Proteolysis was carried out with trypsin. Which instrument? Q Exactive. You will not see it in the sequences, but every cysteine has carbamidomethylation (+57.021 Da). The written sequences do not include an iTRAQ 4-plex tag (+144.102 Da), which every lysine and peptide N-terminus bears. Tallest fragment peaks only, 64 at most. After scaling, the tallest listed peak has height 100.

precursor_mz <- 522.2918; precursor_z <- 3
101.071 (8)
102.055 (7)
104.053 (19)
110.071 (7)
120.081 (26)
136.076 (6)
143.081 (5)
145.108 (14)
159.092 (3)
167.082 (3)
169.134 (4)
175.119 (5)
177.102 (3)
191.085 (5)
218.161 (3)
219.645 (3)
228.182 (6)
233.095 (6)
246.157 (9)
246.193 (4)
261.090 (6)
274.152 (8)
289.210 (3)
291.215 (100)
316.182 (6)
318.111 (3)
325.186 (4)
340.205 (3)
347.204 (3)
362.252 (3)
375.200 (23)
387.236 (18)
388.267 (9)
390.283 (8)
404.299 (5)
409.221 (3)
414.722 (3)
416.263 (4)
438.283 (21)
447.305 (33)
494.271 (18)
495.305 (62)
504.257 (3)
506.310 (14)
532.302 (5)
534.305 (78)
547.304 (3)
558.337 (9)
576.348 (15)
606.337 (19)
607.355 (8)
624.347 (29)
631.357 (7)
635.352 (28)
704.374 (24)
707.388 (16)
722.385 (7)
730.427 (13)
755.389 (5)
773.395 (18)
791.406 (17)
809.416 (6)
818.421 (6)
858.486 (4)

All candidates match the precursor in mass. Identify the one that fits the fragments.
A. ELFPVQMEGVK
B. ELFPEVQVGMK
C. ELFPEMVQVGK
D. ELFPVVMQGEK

Best fit: A
For the b and y ions, the match counts are 11 for A, 5 for B, 6 for C and 6 for D.

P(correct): 0.99
Peaks accounted for:
m/z 101.071: Q immonium
m/z 102.055: E immonium
m/z 104.053: M immonium
m/z 120.081: F immonium
m/z 145.108: cleaved tag
m/z 233.095: int(ME-CO)
m/z 246.157: a1
m/z 261.090: int(ME)
m/z 274.152: b1
m/z 291.215: y1
m/z 318.111: int(MEG)
m/z 325.186: int(PVQ)
m/z 387.236: b2
m/z 390.283: y2
m/z 409.221: y6-H2O^2
m/z 447.305: y3
m/z 506.310: a3
m/z 534.305: b3
m/z 558.337: y4-H2O
m/z 576.348: y4
m/z 631.357: b4
m/z 707.388: y5
m/z 730.427: b5
m/z 818.421: y6-NH3
m/z 858.486: b6